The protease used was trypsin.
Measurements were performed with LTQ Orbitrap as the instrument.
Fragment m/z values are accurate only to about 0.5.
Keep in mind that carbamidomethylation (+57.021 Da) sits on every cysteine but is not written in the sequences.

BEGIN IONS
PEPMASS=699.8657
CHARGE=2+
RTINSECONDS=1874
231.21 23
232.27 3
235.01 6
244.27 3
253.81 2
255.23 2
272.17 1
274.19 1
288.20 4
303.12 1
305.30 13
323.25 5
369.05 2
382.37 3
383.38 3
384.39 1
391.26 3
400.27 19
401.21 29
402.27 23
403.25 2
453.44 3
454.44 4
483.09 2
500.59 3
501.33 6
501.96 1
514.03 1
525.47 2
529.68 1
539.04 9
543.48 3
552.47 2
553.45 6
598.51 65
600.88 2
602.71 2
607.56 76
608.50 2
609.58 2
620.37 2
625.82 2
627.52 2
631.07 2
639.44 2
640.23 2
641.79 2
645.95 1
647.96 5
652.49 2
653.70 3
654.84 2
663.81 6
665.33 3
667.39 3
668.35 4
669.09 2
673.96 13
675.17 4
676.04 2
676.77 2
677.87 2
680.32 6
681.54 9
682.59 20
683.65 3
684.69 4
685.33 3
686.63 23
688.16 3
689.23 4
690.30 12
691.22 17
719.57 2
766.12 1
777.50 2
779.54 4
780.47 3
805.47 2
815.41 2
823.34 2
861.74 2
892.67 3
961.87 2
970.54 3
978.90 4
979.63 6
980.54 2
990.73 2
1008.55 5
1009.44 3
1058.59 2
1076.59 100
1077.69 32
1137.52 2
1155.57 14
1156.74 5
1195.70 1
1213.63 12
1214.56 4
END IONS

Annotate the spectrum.
244.27 y2, 305.30 b3-H2O, 323.25 b3, 391.26 y3, 539.04 y9++, 598.51 y10-H2O++, 607.56 y10++, 680.32 y5, 691.22 precursor-H2O++, 779.54 y6, 780.47 y6 13C, 979.63 y8, 980.54 y8 13C, 1008.55 b9, 1009.44 b9 13C, 1058.59 y9-H2O, 1076.59 y9, 1077.69 y9 13C, 1155.57 b10, 1156.74 b10 13C, 1213.63 y10, 1214.56 y10 13C

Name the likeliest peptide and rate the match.
GKHPSIVCEFPK (firm)